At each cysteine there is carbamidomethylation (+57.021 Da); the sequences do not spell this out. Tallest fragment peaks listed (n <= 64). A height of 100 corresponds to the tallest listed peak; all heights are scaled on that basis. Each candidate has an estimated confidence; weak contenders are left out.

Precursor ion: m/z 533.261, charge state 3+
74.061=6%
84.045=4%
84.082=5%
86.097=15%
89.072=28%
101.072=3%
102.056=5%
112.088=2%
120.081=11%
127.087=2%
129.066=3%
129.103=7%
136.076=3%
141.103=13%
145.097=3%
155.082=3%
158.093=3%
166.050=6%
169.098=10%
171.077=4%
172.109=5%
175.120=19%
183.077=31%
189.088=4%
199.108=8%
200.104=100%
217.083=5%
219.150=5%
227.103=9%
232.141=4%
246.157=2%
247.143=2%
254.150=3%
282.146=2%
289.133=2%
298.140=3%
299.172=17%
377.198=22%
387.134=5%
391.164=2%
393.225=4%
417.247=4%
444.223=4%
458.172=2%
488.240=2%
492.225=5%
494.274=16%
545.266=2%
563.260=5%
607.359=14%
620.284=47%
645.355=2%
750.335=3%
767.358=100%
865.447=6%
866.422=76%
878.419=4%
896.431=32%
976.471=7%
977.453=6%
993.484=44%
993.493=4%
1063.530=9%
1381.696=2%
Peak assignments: y1 +R (175.120), y3 +IE (417.247), y5 +LD (645.355), y7 +GY (865.447), y12 (1381.696), b2 +TD (217.083), y1-NH3 (158.093), a1 (74.061), a2 (189.088), imm. E-H2O (84.045), imm. K-NH3 (84.082), imm. L/I (86.097), imm. E (102.056), imm. R-NH3 (112.088), imm. Y (136.076)
Best match: TDTATDKGYLDIER [fairly high, 90%]
Modified residues: none
Molecular formula: C67H108N18O27
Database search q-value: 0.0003
Protein: Aminopeptidase N (pepN, A0A7H8UIF1)
Residues: 280-293
Neutral mass: 1596.761 Da
Residues whose order the peaks leave open: T1-D2, T3-K7, G8-Y9, L10-D11, I12-E13

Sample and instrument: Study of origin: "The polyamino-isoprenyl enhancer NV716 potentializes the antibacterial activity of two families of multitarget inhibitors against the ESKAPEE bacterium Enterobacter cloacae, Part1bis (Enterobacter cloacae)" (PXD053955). The sample comes from Enterobacter cloacae. Recorded for this sample: strain: ATCC 23355; material: cell lysate; extract: streptavidin enrichment of click-labelled proteins. Digestion: trypsin. The data come from Q Exactive Plus. The peak lists were processed by MaxQuant, which moves fragments of known charge to their 1+ m/z.